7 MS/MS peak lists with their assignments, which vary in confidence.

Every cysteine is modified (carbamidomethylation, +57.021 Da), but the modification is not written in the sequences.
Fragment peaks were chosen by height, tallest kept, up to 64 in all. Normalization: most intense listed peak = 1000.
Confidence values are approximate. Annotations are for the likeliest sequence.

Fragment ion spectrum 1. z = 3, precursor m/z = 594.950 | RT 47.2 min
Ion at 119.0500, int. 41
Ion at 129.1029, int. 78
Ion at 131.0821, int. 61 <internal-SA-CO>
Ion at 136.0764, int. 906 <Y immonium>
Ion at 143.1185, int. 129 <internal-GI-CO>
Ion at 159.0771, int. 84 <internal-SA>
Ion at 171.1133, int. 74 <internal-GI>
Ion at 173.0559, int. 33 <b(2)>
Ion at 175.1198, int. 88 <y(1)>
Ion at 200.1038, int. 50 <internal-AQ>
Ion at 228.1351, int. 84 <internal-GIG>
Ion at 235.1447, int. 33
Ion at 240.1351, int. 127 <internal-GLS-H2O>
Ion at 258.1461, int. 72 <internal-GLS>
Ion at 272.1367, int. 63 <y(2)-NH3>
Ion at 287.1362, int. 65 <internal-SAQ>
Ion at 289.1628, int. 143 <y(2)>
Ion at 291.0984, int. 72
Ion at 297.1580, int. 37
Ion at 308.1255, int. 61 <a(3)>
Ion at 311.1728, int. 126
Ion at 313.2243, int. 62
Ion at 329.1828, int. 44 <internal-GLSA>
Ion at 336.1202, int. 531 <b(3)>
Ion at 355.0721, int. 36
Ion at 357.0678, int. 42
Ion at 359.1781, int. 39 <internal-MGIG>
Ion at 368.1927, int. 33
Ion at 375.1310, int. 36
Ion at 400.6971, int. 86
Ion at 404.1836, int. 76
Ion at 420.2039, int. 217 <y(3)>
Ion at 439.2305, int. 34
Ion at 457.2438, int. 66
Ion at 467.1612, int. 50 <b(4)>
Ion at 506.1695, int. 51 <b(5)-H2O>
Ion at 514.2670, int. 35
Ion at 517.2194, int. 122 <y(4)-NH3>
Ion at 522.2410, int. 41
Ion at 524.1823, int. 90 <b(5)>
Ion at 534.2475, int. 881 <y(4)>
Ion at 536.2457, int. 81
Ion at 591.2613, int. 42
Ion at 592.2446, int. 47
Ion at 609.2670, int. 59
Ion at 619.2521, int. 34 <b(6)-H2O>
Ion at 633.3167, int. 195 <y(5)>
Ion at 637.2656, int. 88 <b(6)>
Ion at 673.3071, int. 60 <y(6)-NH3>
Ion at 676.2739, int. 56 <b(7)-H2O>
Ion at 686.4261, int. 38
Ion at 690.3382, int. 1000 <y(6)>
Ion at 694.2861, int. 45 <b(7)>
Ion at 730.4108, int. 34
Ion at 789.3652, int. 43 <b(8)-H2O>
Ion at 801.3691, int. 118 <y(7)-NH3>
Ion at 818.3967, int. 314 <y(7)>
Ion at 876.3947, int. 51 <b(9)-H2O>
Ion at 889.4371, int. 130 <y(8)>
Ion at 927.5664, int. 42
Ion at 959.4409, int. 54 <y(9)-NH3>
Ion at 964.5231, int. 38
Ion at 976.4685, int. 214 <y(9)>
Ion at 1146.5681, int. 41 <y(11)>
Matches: {"DGYMGIGLSAQGVNMNR": "99%"}
Measured neutral mass: 1781.828 Da

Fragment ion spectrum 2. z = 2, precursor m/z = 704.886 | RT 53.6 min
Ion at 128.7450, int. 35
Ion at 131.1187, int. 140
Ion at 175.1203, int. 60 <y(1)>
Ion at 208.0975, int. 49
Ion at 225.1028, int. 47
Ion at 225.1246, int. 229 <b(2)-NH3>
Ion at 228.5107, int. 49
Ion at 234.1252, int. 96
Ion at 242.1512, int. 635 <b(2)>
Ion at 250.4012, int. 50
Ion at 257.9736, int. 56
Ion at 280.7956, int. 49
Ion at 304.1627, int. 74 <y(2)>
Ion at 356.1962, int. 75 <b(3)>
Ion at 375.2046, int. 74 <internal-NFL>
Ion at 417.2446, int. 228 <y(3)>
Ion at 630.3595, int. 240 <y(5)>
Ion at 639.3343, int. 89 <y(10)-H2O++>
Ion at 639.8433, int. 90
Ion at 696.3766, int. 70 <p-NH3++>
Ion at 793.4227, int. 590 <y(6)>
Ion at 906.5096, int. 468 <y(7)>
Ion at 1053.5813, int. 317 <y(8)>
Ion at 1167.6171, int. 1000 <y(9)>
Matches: {"LQNFLYNVLER": "99%"}
Taxon: Homo sapiens
Measured neutral mass: 1407.757 Da

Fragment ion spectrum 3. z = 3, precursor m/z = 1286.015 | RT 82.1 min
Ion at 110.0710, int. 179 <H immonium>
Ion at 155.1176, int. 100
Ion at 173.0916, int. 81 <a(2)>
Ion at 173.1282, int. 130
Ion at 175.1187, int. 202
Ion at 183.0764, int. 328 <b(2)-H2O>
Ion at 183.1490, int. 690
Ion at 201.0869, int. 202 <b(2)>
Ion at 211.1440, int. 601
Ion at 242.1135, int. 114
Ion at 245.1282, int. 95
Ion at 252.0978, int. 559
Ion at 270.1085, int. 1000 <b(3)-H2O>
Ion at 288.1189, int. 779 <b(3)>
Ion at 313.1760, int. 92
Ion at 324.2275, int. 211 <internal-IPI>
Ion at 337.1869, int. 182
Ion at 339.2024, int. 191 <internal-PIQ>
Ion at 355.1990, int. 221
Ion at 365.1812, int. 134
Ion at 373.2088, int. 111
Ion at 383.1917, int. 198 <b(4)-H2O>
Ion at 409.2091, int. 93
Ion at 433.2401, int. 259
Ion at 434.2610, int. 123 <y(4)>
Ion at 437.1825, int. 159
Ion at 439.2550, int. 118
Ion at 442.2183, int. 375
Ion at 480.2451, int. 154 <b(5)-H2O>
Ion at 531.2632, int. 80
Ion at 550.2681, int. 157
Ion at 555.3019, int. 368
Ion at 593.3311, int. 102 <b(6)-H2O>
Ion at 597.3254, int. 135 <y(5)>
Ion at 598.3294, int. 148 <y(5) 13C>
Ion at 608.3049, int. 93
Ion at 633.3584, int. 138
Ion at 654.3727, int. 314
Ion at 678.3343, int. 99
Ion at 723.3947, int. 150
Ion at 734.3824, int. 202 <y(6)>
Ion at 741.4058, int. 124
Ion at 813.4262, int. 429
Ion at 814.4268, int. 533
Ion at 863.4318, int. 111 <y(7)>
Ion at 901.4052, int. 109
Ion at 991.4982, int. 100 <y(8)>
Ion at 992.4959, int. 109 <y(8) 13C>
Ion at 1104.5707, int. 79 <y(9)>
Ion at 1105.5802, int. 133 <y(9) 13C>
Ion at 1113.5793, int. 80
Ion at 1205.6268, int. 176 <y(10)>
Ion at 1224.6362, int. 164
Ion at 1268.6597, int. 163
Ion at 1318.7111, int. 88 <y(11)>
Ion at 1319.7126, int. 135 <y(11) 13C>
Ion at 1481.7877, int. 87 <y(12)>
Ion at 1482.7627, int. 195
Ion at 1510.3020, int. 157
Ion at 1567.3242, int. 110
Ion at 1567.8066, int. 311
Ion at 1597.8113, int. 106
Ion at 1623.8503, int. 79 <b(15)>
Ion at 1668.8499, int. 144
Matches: {"EASIPIINGLSDLYHPIQILADYLTLQEHYSSLK picked at isotope +1": "80%", "EASIPIIN[Deamidated]GLSDLYHPIQILADYLTLQEHYSSLK": "10%"}
Taxon: Homo sapiens
Measured neutral mass: 3855.023 Da (M+1 peak)

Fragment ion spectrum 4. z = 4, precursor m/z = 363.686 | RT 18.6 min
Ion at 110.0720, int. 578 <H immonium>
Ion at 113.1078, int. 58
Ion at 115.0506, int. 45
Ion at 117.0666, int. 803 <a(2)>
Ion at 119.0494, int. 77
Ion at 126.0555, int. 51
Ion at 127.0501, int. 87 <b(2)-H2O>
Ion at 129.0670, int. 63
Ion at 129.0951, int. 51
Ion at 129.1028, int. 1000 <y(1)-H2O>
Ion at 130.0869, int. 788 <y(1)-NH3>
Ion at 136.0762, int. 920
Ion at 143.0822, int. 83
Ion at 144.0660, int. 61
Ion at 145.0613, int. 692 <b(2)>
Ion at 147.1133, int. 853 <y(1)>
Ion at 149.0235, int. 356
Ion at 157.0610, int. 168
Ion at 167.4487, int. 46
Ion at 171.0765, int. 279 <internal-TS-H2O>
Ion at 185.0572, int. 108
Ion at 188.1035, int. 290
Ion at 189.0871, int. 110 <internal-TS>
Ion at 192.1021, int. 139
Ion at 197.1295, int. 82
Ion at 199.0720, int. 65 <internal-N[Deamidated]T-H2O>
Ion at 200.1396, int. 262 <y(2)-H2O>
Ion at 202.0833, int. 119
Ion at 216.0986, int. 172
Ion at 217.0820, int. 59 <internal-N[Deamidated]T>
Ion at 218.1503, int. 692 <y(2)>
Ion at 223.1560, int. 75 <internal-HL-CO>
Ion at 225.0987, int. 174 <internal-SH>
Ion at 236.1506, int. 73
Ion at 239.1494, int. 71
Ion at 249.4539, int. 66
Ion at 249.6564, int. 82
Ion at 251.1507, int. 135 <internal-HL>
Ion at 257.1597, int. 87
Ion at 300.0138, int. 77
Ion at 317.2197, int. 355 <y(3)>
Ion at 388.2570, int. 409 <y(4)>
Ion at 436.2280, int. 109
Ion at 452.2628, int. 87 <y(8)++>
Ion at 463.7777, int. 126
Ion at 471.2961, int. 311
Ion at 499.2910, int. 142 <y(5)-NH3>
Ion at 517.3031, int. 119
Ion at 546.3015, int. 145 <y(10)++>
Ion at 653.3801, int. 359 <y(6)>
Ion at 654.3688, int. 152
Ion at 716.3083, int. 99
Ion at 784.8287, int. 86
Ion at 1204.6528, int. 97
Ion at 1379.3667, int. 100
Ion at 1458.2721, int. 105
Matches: {"GSN[Deamidated]TTSHLHQAVAK": "95%"}
Taxon: Homo sapiens
Measured neutral mass: 1450.715 Da

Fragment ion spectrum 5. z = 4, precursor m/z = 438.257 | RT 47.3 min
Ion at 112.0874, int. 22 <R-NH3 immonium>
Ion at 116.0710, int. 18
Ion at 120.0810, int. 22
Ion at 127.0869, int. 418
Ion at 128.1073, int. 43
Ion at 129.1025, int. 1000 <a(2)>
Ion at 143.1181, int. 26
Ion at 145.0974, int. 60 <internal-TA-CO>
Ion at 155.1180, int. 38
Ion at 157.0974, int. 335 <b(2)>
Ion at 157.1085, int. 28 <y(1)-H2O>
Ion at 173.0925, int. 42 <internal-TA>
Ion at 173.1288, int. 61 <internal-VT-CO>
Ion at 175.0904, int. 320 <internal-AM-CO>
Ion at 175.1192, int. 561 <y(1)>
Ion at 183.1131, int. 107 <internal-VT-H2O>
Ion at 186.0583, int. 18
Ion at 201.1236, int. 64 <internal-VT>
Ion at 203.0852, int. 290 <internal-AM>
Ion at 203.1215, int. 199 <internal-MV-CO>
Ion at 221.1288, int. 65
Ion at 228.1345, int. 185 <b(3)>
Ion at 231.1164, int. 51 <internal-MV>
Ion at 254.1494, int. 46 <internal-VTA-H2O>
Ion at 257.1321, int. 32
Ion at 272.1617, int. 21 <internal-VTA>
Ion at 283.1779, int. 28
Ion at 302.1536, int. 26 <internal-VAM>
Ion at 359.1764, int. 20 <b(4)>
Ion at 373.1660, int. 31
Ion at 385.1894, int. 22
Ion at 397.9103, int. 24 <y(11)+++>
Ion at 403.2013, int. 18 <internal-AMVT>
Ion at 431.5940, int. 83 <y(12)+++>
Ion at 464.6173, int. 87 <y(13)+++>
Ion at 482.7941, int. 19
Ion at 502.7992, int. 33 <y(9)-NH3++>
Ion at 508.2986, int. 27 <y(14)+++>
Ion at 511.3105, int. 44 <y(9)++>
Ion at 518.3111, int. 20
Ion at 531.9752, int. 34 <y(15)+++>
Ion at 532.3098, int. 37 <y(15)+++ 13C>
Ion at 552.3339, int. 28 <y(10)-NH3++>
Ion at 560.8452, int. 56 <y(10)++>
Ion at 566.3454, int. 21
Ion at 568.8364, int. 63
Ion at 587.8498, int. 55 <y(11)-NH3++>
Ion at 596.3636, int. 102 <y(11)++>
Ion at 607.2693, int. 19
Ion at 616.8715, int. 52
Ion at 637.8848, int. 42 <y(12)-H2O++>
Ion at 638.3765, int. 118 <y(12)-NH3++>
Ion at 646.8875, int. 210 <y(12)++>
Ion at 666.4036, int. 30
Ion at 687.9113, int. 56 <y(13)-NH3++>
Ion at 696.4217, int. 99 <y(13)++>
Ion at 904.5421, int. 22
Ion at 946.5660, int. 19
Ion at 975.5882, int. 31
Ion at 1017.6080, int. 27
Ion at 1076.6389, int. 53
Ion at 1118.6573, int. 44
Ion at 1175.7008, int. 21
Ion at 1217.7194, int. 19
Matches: {"GVAMVTAVAARLAAHRR": "99%"}
Taxon: Homo sapiens
Measured neutral mass: 1748.999 Da

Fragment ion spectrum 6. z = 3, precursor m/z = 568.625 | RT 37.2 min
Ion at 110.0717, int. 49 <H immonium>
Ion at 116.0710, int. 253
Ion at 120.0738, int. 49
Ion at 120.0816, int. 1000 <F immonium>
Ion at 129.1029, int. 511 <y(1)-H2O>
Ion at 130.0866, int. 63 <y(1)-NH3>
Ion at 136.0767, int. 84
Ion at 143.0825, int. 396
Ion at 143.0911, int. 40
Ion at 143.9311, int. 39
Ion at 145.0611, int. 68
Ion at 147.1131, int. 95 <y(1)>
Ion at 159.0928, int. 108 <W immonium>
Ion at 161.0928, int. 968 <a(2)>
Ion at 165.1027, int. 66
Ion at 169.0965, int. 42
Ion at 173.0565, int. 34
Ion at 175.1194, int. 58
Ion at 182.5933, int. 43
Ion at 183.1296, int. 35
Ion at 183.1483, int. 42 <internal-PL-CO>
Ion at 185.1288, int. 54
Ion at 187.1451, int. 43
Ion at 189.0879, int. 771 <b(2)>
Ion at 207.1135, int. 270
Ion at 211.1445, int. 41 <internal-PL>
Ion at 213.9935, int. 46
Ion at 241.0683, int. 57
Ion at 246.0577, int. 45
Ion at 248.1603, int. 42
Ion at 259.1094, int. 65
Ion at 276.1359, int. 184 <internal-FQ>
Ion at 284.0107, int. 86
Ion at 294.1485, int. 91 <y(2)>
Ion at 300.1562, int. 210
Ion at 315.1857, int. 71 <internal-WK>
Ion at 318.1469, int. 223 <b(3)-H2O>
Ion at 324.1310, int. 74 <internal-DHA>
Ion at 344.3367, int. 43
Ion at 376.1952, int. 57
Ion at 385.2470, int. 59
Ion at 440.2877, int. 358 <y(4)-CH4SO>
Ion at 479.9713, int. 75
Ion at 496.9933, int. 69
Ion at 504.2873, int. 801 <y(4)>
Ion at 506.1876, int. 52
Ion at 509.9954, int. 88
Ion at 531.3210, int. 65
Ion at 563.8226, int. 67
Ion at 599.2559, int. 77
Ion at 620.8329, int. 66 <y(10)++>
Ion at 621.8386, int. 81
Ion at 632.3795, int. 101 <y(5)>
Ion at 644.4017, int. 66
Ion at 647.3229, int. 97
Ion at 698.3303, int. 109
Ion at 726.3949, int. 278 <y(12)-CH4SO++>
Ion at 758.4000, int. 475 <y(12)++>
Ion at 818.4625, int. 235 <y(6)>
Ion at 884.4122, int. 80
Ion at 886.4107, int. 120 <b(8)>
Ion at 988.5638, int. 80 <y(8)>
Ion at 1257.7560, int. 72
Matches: {"TSFQDHAVWKPLM[Oxidation]K": "99%"}
Taxon: Homo sapiens
Measured neutral mass: 1702.853 Da

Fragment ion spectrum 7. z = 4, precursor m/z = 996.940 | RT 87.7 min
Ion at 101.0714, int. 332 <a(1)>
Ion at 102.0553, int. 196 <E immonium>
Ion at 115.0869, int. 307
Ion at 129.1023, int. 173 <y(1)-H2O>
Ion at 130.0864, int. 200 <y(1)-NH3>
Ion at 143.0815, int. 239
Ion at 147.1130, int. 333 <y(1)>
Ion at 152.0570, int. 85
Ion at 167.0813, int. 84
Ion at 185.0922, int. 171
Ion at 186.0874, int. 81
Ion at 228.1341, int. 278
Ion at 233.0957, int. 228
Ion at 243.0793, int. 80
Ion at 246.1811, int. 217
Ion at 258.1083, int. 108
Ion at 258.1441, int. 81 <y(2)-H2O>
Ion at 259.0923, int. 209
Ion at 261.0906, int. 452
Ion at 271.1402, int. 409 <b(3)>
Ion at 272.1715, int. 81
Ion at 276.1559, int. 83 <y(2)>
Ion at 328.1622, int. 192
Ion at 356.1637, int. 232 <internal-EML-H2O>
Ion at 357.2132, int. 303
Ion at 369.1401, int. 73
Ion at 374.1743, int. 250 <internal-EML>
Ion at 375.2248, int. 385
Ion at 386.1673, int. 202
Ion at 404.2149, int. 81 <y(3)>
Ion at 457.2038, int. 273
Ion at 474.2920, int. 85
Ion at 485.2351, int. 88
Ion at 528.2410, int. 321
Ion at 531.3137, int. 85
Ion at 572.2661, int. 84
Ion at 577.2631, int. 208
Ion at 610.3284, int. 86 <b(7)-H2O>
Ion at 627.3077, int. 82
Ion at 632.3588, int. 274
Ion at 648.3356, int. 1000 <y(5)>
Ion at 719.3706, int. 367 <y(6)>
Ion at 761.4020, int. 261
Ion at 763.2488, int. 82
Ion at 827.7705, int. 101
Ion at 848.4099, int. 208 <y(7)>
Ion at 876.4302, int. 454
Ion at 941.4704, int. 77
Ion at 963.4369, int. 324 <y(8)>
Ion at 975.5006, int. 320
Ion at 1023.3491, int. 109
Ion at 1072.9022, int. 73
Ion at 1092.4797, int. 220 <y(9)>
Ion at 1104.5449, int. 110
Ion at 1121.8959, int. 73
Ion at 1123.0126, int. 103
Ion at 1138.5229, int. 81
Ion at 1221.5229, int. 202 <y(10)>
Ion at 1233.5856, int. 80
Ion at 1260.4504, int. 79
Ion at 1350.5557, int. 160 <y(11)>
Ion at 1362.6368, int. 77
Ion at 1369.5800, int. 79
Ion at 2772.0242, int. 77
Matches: {"QAASKAASKQREMLMEDVGSEEEQEEEDEAPFQEK picked at isotope +1": "40%", "QAASKAASKQ[Deamidated]REMLMEDVGSEEEQEEEDEAPFQEK": "30%", "QAASKAASKQREMLMEDVGSEEEQ[Deamidated]EEEDEAPFQEK": "15%"}
Taxon: Homo sapiens
Measured neutral mass: 3983.731 Da (M+1 peak)

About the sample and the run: Sample: Homo sapiens. Protease used: trypsin. Precursor fragmentation: HCD.